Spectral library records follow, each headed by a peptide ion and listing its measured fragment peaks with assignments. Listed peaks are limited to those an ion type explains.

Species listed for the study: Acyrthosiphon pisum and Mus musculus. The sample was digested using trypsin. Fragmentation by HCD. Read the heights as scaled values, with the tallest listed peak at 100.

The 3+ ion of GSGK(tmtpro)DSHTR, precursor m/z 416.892
110.071	73 imm(H)
117.066	34 a2
145.061	39 b2
175.119	62 y1
184.072	37 b3-18
198.111	11 y3-18^2+
207.117	32 y3^2+
225.098	18 SH internal
241.628	11 y4-18^2+
250.632	29 y4^2+
276.167	58 y2
305.214	71 intact tag
349.867	12 y6^3+
368.874	13 y7^3+
397.885	16 y8^3+
413.226	49 y3
462.335	10 GK(tmtpro)-28 internal
482.246	15 y4-18
490.332	14 GK(tmtpro) internal
500.258	100 y4
552.807	30 y7^2+
597.276	12 y5-18
605.358	29 GK(tmtpro)D internal
615.284	78 y5
Probability correct: 0.99

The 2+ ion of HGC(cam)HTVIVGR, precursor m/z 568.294
110.071	100 imm(H)
158.092	5 y1-17
167.093	11 a2
175.119	12 y1
195.088	40 b2
215.114	4 y2-17
232.140	8 y2
239.114	4 HT internal
298.097	6 C(cam)H internal
314.183	4 y3-17
331.209	8 y3
337.108	5 b3-18
346.650	4 b6^2+
355.118	12 b3
382.232	10 y7-18^2+
391.238	7 y7^2+
444.293	14 y4
456.166	4 GC(cam)HT internal
490.758	5 y9-18^2+
499.764	8 y9^2+
543.361	19 y5
559.288	6 parent-18^2+
575.214	4 b5-18
644.409	42 y6
674.283	4 b6-18
692.293	5 b6
763.457	4 y7-18
781.467	38 y7
805.377	5 b7
941.498	32 y8
980.513	4 y9-18
998.520	59 y9
Probability correct: 0.99